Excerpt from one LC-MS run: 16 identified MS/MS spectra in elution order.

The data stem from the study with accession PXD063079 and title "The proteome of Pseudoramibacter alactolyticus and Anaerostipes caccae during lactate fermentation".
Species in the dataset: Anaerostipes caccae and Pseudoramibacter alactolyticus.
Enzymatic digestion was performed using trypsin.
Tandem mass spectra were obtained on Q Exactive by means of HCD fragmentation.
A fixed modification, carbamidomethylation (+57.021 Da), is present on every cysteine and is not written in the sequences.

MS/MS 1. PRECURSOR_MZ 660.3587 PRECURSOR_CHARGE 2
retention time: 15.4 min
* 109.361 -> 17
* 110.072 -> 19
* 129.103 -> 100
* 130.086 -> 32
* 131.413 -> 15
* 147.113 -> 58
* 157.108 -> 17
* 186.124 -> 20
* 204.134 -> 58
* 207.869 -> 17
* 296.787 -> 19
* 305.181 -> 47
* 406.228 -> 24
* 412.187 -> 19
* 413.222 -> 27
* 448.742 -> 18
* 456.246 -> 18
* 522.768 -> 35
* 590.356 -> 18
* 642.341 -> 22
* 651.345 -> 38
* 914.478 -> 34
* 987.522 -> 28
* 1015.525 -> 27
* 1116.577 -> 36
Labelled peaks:
| m/z | ion |
|---|---|
| 110.072 | imm H |
| 129.103 | y1-H2O |
| 130.086 | y1-NH3 |
| 147.113 | y1 |
| 186.124 | y2-H2O |
| 204.134 | y2 |
| 305.181 | y3 |
| 406.228 | y4 |
| 413.222 | b7-H2O^2 |
| 448.742 | b8-H2O^2 |
| 651.345 | p-H2O^2 |
| 914.478 | b8 |
| 1015.525 | b9 |
| 1116.577 | b10 |
Putative peptide: RHTLYATATTGK
ID confidence: good
Competing matches: none close
PTMs: none
Formula: C57H94N18O18
Error: +2.6 ppm
Stretches of unproven order: R1-A8

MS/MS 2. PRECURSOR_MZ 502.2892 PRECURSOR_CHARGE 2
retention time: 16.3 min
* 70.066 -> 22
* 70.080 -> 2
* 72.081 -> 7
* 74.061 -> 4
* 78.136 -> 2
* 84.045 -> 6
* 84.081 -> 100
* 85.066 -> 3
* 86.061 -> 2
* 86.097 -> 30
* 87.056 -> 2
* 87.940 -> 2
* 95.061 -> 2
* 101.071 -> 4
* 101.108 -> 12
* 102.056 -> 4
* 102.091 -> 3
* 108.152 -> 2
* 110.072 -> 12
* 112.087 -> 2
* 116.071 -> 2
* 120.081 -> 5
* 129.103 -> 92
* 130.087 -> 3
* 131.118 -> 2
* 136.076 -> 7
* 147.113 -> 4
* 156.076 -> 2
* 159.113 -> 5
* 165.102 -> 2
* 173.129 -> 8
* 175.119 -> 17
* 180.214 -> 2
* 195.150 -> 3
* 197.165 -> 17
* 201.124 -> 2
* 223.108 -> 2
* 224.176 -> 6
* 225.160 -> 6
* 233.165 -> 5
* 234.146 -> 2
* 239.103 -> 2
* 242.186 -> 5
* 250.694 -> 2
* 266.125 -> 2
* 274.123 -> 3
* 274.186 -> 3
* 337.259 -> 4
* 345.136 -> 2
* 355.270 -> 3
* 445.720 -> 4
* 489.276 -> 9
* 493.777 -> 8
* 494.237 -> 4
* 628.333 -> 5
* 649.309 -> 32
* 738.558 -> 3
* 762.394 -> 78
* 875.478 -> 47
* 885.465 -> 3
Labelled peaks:
| m/z | ion |
|---|---|
| 72.081 | imm V |
| 84.045 | imm Q-NH3 |
| 84.081 | imm K-NH3 |
| 86.097 | imm L/I |
| 101.071 | imm Q |
| 101.108 | a1 |
| 112.087 | imm R-NH3 |
| 175.119 | y1 |
| 224.176 | b2-H2O |
| 225.160 | b2-NH3 |
| 242.186 | b2 |
| 274.123 | internal LC |
| 274.186 | y2 |
| 337.259 | b3-H2O |
| 355.270 | b3 |
| 489.276 | y4 |
| 493.777 | p-NH3^2 |
| 649.309 | y5 |
| 762.394 | y6 |
| 875.478 | y7 |
Putative peptide: KLLCSQVR
ID confidence: firm
Competing matches: none close
PTMs: only the fixed ones
Formula: C42H78N14O12S
Error: -0.6 ppm
Stretches of unproven order: S5-Q6

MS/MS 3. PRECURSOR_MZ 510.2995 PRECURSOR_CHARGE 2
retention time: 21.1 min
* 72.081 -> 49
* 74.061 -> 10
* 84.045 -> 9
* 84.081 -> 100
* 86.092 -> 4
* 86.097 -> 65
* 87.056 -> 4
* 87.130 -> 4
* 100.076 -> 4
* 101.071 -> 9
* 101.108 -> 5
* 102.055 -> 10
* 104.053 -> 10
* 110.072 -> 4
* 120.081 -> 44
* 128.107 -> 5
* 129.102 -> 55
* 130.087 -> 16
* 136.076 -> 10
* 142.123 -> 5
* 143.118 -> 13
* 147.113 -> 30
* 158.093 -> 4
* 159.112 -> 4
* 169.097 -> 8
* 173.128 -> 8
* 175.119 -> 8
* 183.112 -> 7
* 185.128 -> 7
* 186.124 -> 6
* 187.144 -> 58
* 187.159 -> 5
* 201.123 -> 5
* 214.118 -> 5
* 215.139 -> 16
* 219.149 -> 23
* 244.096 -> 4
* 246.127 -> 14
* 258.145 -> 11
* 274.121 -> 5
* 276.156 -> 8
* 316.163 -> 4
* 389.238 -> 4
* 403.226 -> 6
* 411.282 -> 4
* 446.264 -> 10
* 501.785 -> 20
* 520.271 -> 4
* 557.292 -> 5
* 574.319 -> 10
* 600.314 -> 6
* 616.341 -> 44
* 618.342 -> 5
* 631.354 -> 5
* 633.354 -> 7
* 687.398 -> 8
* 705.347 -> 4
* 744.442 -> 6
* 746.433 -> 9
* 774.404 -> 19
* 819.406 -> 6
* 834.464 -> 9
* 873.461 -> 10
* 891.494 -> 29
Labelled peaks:
| m/z | ion |
|---|---|
| 84.045 | imm E-H2O |
| 84.081 | imm K-NH3 |
| 86.097 | imm L/I |
| 101.071 | imm Q |
| 101.108 | a1 |
| 102.055 | imm E |
| 120.081 | imm F |
| 129.102 | y1-H2O |
| 130.087 | y1-NH3 |
| 147.113 | y1 |
| 169.097 | b2-NH3 |
| 186.124 | b2 |
| 258.145 | y2-H2O |
| 276.156 | y2 |
| 316.163 | b3-NH3 |
| 389.238 | y3 |
| 446.264 | y4 |
| 501.785 | p-NH3^2 |
| 557.292 | y5-NH3 |
| 574.319 | y5 |
| 631.354 | b6 |
| 687.398 | y6 |
| 744.442 | b7 |
| 834.464 | y7 |
| 891.494 | y8 |
Putative peptide: KGFIQGLEK
ID confidence: firm
Competing matches: none close
PTMs: none
Formula: C47H78N12O13
Error: +3.2 ppm
Stretches of unproven order: none

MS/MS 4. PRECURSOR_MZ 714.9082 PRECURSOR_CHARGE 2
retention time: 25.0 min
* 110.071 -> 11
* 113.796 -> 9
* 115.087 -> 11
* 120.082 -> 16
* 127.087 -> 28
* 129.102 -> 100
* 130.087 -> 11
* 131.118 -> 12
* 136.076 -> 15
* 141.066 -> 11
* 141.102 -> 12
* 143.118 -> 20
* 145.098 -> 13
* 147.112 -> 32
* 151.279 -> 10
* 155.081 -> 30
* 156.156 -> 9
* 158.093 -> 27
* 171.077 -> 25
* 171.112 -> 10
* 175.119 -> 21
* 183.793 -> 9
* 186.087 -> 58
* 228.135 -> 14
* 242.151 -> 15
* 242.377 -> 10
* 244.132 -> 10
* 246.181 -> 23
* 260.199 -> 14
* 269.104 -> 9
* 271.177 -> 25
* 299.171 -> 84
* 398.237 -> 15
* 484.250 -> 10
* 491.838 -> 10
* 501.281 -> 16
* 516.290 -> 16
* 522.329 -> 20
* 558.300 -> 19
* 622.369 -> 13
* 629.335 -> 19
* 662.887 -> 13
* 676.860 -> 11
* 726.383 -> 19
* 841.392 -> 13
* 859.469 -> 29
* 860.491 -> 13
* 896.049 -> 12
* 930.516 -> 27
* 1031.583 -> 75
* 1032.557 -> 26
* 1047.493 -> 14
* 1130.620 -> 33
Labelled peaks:
| m/z | ion |
|---|---|
| 129.102 | y1-H2O |
| 130.087 | y1-NH3 |
| 147.112 | y1 |
| 158.093 | a2 |
| 186.087 | b2 |
| 242.151 | internal AGI |
| 246.181 | y2 |
| 271.177 | a3 |
| 299.171 | b3 |
| 398.237 | b4 |
| 516.290 | y10^2 |
| 622.369 | y12^2 |
| 930.516 | y9 |
| 1031.583 | y10 |
| 1130.620 | y11 |
Putative peptide: NALVTAGIKDAEVK
ID confidence: good
Competing matches: none close
PTMs: none
Formula: C62H109N17O21
Error: +2.4 ppm
Stretches of unproven order: N1-A2, A6-E12

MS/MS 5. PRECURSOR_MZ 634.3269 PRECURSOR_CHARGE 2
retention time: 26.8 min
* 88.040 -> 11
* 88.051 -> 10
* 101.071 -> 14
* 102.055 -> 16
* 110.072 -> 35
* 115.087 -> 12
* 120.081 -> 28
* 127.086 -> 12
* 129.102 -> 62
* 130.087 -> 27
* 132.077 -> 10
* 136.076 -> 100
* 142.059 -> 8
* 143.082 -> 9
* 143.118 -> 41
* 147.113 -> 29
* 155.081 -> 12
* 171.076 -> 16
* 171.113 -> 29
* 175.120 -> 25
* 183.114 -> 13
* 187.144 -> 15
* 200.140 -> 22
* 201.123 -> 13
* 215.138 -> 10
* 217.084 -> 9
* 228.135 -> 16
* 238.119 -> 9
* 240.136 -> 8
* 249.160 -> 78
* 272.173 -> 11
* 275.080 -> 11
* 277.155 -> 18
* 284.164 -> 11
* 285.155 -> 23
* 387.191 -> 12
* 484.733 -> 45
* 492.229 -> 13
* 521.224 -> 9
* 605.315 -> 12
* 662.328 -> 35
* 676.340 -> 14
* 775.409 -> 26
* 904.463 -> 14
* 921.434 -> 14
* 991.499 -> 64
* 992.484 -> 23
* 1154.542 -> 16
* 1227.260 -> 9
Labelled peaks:
| m/z | ion |
|---|---|
| 102.055 | imm E |
| 129.102 | y1-H2O |
| 130.087 | y1-NH3 |
| 136.076 | imm Y |
| 143.118 | internal LG-CO |
| 147.113 | y1 |
| 171.113 | internal LG |
| 183.114 | internal LS-H2O |
| 201.123 | internal LS |
| 217.084 | internal SE |
| 249.160 | a2 |
| 277.155 | b2 |
| 387.191 | y3-H2O |
| 492.229 | y4 |
| 605.315 | y5 |
| 662.328 | y6 |
| 775.409 | y7 |
| 904.463 | y8 |
| 991.499 | y9 |
| 992.484 | b9 |
| 1154.542 | y10 |
Putative peptide: LYSELGLSEEK
ID confidence: firm
Competing matches: none close
PTMs: none
Formula: C56H90N12O21
Error: +3.9 ppm
Stretches of unproven order: S8-E9

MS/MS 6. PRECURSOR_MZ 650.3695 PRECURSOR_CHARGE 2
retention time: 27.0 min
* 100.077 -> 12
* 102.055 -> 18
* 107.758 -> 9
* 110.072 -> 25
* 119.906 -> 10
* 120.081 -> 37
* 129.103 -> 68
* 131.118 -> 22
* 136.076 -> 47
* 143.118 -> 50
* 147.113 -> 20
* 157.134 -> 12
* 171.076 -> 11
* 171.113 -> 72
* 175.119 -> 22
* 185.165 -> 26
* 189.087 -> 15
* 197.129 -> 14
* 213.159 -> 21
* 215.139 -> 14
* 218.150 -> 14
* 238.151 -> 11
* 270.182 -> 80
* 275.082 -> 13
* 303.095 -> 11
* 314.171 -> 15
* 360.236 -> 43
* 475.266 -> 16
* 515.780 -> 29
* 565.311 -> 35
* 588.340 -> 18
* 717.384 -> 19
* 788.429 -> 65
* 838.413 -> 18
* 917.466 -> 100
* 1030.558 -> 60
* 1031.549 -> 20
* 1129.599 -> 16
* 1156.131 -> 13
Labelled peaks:
| m/z | ion |
|---|---|
| 102.055 | imm E |
| 143.118 | a2 |
| 171.113 | b2 |
| 175.119 | y1 |
| 185.165 | internal IV-CO |
| 213.159 | internal IV |
| 270.182 | b3 |
| 314.171 | internal IEA |
| 360.236 | y3 |
| 475.266 | y4 |
| 515.780 | y9^2 |
| 565.311 | y10^2 |
| 588.340 | y5 |
| 717.384 | y6 |
| 788.429 | y7 |
| 917.466 | y8 |
| 1030.558 | y9 |
| 1129.599 | y10 |
Putative peptide: GIVIEAELDKGR
ID confidence: firm
Competing matches: none close
PTMs: none
Formula: C56H98N16O19
Error: +3.9 ppm
Stretches of unproven order: G1-I2, K10-G11

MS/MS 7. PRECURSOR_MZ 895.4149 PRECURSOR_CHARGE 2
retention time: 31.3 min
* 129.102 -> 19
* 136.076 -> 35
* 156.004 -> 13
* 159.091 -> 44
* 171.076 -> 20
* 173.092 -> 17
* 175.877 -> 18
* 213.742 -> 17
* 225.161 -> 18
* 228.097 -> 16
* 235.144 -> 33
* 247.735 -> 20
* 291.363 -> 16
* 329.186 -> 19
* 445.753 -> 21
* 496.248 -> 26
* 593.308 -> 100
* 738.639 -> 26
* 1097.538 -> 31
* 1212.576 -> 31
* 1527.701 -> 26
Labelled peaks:
| m/z | ion |
|---|---|
| 129.102 | y1-H2O |
| 136.076 | imm Y |
| 159.091 | imm W |
| 235.144 | a2 |
| 496.248 | y4 |
| 593.308 | y5 |
| 1097.538 | y10 |
| 1212.576 | y11 |
| 1527.701 | y13 |
Putative peptide: VYWEDGAQFTPPHDK
ID confidence: good
Competing matches: none close
PTMs: none
Formula: C83H112N20O25
Error: +2.5 ppm
Stretches of unproven order: V1-Y2, W3-E4, G6-T10, P12-K15

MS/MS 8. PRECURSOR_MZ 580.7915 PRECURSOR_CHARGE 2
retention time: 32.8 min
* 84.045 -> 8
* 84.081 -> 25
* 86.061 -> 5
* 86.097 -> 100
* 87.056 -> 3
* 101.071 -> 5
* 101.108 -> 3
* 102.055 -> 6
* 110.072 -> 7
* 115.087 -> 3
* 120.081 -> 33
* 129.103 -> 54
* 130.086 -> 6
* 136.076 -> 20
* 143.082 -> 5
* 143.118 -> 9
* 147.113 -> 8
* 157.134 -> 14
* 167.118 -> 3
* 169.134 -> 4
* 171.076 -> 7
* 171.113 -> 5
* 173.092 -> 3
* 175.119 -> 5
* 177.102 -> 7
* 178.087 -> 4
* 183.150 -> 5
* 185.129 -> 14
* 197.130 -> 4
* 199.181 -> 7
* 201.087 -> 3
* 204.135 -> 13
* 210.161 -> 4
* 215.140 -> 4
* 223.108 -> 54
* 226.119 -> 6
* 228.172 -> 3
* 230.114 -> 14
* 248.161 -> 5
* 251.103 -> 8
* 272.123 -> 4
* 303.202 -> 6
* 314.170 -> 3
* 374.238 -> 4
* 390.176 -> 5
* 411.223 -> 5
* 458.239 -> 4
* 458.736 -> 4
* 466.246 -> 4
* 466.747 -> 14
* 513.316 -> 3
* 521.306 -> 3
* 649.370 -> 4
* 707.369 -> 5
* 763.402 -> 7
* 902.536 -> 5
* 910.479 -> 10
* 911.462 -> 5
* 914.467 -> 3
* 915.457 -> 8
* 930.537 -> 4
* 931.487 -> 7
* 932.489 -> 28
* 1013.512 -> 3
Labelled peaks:
| m/z | ion |
|---|---|
| 84.045 | imm Q-NH3 |
| 84.081 | imm K-NH3 |
| 87.056 | imm N |
| 101.071 | imm Q |
| 101.108 | imm K |
| 120.081 | imm F |
| 129.103 | y1-H2O |
| 130.086 | y1-NH3 |
| 136.076 | imm Y |
| 147.113 | y1 |
| 204.135 | y2 |
| 223.108 | a2 |
| 251.103 | b2 |
| 303.202 | y3 |
| 374.238 | y4 |
| 390.176 | internal FNQ |
| 521.306 | y5 |
| 649.370 | y6 |
| 763.402 | y7 |
| 910.479 | y8 |
Putative peptide: SYFNQFAVGK
ID confidence: firm
Competing matches: none close
PTMs: none
Formula: C55H77N13O15
Error: +1.9 ppm
Stretches of unproven order: S1-Y2

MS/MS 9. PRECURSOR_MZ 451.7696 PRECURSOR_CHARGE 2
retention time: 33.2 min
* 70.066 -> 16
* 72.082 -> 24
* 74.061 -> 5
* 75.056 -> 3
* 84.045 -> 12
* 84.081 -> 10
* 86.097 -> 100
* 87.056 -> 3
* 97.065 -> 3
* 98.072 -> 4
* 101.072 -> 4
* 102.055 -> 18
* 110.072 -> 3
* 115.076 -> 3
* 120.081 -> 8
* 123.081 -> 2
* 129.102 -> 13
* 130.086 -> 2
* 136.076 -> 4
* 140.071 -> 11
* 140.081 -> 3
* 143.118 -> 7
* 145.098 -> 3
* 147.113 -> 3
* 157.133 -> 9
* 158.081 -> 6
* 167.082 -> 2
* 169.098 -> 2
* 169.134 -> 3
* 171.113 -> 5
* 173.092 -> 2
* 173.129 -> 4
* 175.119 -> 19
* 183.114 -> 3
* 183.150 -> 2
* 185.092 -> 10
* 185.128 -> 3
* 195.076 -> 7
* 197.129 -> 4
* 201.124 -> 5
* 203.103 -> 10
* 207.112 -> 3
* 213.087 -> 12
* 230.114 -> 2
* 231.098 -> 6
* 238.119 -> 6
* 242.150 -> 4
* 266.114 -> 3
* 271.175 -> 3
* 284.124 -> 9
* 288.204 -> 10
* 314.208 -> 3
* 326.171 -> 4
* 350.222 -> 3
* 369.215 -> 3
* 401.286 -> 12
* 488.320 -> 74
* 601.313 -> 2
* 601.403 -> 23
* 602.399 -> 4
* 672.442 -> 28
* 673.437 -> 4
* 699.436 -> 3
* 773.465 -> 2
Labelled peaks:
| m/z | ion |
|---|---|
| 74.061 | imm T |
| 84.045 | imm E-H2O |
| 86.097 | imm L/I |
| 102.055 | a1 |
| 145.098 | internal TA-CO |
| 157.133 | internal AL-CO |
| 173.092 | internal TA |
| 173.129 | internal LS-CO |
| 175.119 | y1 |
| 183.114 | internal LS-H2O |
| 185.128 | internal AL |
| 201.124 | internal LS |
| 203.103 | a2 |
| 213.087 | b2-H2O |
| 231.098 | b2 |
| 271.175 | y2-NH3 |
| 284.124 | b3-H2O |
| 288.204 | y2 |
| 314.208 | internal LSL |
| 401.286 | y3 |
| 488.320 | y4 |
| 601.403 | y5 |
| 672.442 | y6 |
Putative peptide: ETALSLLR
ID confidence: firm
Competing matches: none close
PTMs: none
Formula: C39H71N11O13
Error: +1.5 ppm
Stretches of unproven order: E1-T2

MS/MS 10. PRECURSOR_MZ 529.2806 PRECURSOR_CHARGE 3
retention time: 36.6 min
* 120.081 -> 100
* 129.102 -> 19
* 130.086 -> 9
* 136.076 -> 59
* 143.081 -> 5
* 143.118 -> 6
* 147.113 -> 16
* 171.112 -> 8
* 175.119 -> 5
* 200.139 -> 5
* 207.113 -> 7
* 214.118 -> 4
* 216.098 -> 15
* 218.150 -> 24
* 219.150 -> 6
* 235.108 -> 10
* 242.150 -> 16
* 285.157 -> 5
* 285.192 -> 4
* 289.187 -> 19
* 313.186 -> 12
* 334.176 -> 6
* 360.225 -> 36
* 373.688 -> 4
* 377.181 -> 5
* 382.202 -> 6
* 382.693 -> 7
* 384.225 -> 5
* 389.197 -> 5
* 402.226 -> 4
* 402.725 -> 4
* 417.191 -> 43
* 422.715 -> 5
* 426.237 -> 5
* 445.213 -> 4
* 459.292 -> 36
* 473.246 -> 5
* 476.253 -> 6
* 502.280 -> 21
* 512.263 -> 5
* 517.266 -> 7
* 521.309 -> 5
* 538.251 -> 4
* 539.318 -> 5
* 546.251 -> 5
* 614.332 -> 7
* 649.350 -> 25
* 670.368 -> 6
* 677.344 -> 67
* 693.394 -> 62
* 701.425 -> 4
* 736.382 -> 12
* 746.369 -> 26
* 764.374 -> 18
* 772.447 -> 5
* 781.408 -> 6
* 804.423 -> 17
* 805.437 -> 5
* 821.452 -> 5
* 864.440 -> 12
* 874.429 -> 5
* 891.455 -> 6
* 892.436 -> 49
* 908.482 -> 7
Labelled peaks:
| m/z | ion |
|---|---|
| 120.081 | imm F |
| 129.102 | y1-H2O |
| 130.086 | y1-NH3 |
| 136.076 | imm Y |
| 143.081 | internal AA |
| 143.118 | internal AV-CO |
| 147.113 | y1 |
| 171.112 | internal AV |
| 200.139 | y2-H2O |
| 207.113 | internal FS-CO |
| 214.118 | internal AAA |
| 216.098 | internal SQ |
| 218.150 | y2 |
| 235.108 | internal FS |
| 242.150 | internal AVA |
| 289.187 | y3 |
| 313.186 | internal AVAA |
| 334.176 | internal YAV |
| 360.225 | y4 |
| 373.688 | b6-H2O^2 |
| 382.693 | b6^2 |
| 389.197 | a3 |
| 417.191 | b3 |
| 459.292 | y5 |
| 476.253 | internal LFSQ |
| 512.263 | b4-H2O |
| 649.350 | y12^2 |
| 677.344 | b5 |
| 693.394 | y7 |
| 736.382 | a6 |
| 746.369 | b6-H2O |
| 764.374 | b6 |
| 804.423 | y8-NH3 |
| 821.452 | y8 |
| 864.440 | a7 |
| 874.429 | b7-H2O |
| 891.455 | y9-NH3 |
| 892.436 | b7 |
| 908.482 | y9 |
Putative peptide: RMELFSQYAVAAAK at M+1
ID confidence: good
Competing matches: none close
PTMs: none
Formula: C71H113N19O20S
Stretches of unproven order: R1-M2, L4-F5, Y8-A9

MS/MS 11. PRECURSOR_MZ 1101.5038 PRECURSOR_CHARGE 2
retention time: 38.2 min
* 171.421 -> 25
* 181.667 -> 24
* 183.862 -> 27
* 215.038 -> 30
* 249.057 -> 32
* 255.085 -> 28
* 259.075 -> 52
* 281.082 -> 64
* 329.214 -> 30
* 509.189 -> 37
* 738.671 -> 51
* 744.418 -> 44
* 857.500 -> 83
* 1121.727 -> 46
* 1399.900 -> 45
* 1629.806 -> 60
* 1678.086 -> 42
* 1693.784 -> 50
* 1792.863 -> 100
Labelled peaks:
| m/z | ion |
|---|---|
| 281.082 | y2 |
| 509.189 | y4 |
| 744.418 | b7 |
| 857.500 | b8 |
| 1629.806 | b17-CH4SO |
| 1693.784 | b17 |
| 1792.863 | b18 |
Putative peptide: KGLATLCIGGGM[Oxidation]GCSTIVEM[Oxidation]D
ID confidence: good
Competing matches: none close
PTMs: oxidation on M12 and oxidation on M20
Formula: C88H152N24O33S4
Error: +4.3 ppm
Stretches of unproven order: K1-C7, G9-I17, M20-D21

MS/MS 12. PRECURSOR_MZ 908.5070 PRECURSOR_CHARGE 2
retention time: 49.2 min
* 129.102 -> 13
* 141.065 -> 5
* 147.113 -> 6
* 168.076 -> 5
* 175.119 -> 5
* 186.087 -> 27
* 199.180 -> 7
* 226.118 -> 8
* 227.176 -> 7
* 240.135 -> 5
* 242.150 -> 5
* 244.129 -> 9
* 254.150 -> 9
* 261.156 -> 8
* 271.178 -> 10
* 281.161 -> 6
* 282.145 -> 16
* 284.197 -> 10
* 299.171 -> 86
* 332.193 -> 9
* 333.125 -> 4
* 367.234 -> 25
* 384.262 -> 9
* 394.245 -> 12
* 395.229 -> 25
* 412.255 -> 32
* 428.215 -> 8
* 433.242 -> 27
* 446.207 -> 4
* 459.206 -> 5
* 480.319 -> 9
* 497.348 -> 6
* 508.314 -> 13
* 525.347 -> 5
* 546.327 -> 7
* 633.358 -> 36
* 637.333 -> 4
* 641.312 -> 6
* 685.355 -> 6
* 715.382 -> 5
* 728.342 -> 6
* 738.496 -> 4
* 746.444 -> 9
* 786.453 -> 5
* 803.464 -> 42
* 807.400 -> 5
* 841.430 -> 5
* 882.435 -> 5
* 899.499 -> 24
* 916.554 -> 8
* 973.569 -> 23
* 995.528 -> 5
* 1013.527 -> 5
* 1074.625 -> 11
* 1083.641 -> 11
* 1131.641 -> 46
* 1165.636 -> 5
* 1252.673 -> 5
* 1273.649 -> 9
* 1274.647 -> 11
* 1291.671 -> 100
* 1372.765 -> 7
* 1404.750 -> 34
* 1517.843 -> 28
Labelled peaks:
| m/z | ion |
|---|---|
| 129.102 | y1-H2O |
| 147.113 | y1 |
| 168.076 | b2-H2O |
| 186.087 | b2 |
| 199.180 | internal IL-CO |
| 227.176 | internal IL |
| 244.129 | y2-NH3 |
| 261.156 | y2 |
| 271.178 | a3 |
| 281.161 | b3-H2O |
| 282.145 | b3-NH3 |
| 284.197 | internal GIL |
| 299.171 | b3 |
| 332.193 | y3 |
| 384.262 | a4 |
| 394.245 | b4-H2O |
| 395.229 | b4-NH3 |
| 412.255 | b4 |
| 433.242 | y4 |
| 497.348 | a5 |
| 508.314 | b5-NH3 |
| 525.347 | b5 |
| 546.327 | y5 |
| 633.358 | y6 |
| 637.333 | y13-H2O^2 |
| 746.444 | y7 |
| 803.464 | y8 |
| 899.499 | p-H2O^2 |
| 916.554 | y9 |
| 973.569 | y10 |
| 995.528 | b10-H2O |
| 1074.625 | y11 |
| 1131.641 | y12 |
| 1165.636 | b12-H2O |
| 1252.673 | b13-H2O |
| 1273.649 | y13-H2O |
| 1274.647 | y13-NH3 |
| 1291.671 | y13 |
| 1404.750 | y14 |
| 1517.843 | y15 |
Putative peptide: QGILICGTGIGISITANK
ID confidence: firm
Competing matches: none close
PTMs: only the fixed ones
Formula: C78H138N22O25S
Error: +3.9 ppm
Stretches of unproven order: Q1-G2
Another precursor seems to contribute: M[Oxidation]GGALSTTPAADLGSIVIK [z=2] - b4 333.125, b5 446.207, y11 1083.641, y14 1372.765

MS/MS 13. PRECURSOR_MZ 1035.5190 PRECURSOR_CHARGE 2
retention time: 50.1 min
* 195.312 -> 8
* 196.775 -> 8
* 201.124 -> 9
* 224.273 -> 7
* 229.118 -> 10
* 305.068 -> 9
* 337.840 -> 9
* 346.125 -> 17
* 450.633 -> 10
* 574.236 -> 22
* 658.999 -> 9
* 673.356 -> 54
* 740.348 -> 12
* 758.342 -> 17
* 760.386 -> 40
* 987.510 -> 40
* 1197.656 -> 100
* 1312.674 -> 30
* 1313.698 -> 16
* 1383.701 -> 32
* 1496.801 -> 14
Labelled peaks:
| m/z | ion |
|---|---|
| 201.124 | a2 |
| 229.118 | b2 |
| 346.125 | internal SEE |
| 574.236 | b5 |
| 673.356 | y6 |
| 740.348 | b7-H2O |
| 760.386 | y7 |
| 987.510 | y10 |
| 1197.656 | y12 |
| 1312.674 | y13 |
| 1383.701 | y14 |
| 1496.801 | y15 |
Putative peptide: DLSEELADPLGAVSPTAEQK
ID confidence: good
Competing matches: none close
PTMs: none
Formula: C88H144N22O35
Error: +3.4 ppm
Stretches of unproven order: D1-L2, S3-E5, P9-L10, G11-V13, P15-K20

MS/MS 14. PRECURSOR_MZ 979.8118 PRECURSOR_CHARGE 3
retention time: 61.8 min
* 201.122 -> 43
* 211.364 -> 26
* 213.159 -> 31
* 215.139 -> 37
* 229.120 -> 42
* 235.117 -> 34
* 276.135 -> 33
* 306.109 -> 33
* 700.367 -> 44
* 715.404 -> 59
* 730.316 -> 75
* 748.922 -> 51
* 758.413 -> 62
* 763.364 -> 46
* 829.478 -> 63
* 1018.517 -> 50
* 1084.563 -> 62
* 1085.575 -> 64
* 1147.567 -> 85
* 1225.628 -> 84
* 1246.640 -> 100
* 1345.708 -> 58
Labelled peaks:
| m/z | ion |
|---|---|
| 215.139 | b2 |
| 715.404 | b7 |
| 763.364 | y6 |
| 1018.517 | y9 |
| 1147.567 | y10 |
| 1246.640 | y11 |
| 1345.708 | y12 |
Putative peptide: ITTGVKDICTDCDLVVEAAIENMEIK
ID confidence: good
Competing matches: none close
PTMs: only the fixed ones
Formula: C123H209N31O45S3
Error: -1.5 ppm
Stretches of unproven order: I1-T2, T3-D7, I8-L14, A18-I20, E21-K26

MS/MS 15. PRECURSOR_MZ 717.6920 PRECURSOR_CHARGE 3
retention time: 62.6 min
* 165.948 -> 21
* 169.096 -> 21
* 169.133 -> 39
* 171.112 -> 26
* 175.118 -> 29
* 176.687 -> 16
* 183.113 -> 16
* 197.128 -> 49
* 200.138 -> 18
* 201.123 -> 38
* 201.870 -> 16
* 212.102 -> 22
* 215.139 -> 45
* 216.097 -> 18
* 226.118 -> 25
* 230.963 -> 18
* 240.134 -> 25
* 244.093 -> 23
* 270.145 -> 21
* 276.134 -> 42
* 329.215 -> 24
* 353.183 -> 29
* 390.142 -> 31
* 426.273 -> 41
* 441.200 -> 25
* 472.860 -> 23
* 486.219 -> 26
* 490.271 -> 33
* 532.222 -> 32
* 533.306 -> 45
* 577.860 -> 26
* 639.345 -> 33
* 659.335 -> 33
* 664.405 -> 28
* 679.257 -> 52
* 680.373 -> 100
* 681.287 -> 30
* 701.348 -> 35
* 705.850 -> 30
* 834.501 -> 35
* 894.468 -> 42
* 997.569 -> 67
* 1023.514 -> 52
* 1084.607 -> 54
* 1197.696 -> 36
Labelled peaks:
| m/z | ion |
|---|---|
| 200.138 | y2-H2O |
| 201.123 | y2-NH3 |
| 390.142 | b3 |
| 532.222 | b5 |
| 664.405 | y6 |
| 679.257 | b6 |
| 834.501 | y8 |
| 997.569 | y9 |
| 1084.607 | y10 |
| 1197.696 | y11 |
Putative peptide: M[Oxidation]NQAAM[Oxidation]FQLSYGLFVLSAK
ID confidence: good
Competing matches: none close
PTMs: oxidation on M1 and oxidation on M6
Formula: C97H151N23O28S2
Error: +0.1 ppm
Stretches of unproven order: M1-Q3, F7-Q8, G12-L13, F14-K19

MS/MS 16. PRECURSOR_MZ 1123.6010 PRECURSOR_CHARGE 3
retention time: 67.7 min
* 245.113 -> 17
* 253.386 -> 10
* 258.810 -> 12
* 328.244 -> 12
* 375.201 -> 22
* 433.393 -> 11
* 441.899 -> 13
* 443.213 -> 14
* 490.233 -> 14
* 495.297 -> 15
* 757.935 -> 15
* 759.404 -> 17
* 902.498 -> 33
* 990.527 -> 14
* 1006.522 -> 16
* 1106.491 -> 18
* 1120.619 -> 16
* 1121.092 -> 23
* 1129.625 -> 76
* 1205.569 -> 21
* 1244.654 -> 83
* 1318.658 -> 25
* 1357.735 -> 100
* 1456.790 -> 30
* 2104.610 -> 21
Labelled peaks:
| m/z | ion |
|---|---|
| 375.201 | y3 |
| 443.213 | b4 |
| 490.233 | y4 |
| 495.297 | internal PVAQV |
| 759.404 | b13^2 |
| 902.498 | y8 |
| 1006.522 | b18^2 |
| 1106.491 | b9 |
| 1129.625 | y11 |
| 1205.569 | b10 |
| 1244.654 | y12 |
| 1318.658 | b11 |
| 1357.735 | y13 |
| 1456.790 | y14 |
Putative peptide: LEEAYENKEVLKAPVAQVLDGGLSVIIDEAR
ID confidence: good
Competing matches: none close
PTMs: none
Formula: C149H246N38O50
Error: -1.9 ppm
Stretches of unproven order: L1-A4, Y5-E9, K12-A13, P14-Q17, G21-L23, S24-I27, E29-R31